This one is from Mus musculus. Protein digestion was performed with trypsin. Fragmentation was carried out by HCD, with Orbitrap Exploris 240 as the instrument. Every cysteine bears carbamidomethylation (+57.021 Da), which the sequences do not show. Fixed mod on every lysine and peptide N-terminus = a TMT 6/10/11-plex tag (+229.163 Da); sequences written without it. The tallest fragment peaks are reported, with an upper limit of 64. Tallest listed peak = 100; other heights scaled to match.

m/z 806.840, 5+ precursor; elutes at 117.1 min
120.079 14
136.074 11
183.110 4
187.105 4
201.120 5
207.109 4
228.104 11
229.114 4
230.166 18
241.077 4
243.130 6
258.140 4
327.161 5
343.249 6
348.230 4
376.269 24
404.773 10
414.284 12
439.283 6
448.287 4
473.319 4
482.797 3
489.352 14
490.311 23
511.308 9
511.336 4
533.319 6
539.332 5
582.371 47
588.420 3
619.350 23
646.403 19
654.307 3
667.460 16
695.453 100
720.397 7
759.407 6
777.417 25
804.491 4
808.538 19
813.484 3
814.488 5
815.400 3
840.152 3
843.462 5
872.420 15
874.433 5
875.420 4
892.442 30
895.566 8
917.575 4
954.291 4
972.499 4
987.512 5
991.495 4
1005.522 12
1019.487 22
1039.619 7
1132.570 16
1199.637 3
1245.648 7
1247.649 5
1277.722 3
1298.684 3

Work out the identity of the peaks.
695.45 (b5), 582.37 (b4), 892.44 (y6), 777.42 (y5), 376.27 (y1), 619.35 (y3), 490.31 (y2), 808.54 (b6), 230.17 (intact tag), 667.46 (a5), 414.28 (b2), 1005.52 (y7), 895.57 (b7), 1039.62 (b9), 720.40 (y4), 759.41 (y5-H2O), 343.25 (b1), 243.13 (int. LE), 987.51 (y7-H2O), 201.12 (int. IS), 1247.65 (y9), 874.43 (y6-H2O), 229.11 (int. VE), 187.11 (int. SV), 511.34 (b3), 258.14 (int. SGI), 875.42 (y6-NH3), 183.11 (int. IS-H2O)

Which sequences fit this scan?
IAPALISSGISVVEQEKLDNLM[Oxidation]LELDGTENK
Conf.: 0.99

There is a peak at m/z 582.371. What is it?
The ion observed at m/z 582.371 is b4. It represents the first 4 residues (IAPA), charge 1+.

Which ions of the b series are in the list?
b1, b2, b3, b4, b5, b6, b7 and b9.

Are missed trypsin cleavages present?
The peptide has 1, after K17.

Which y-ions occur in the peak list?
y1, y2, y3, y4, y5, y6, y7 and y9.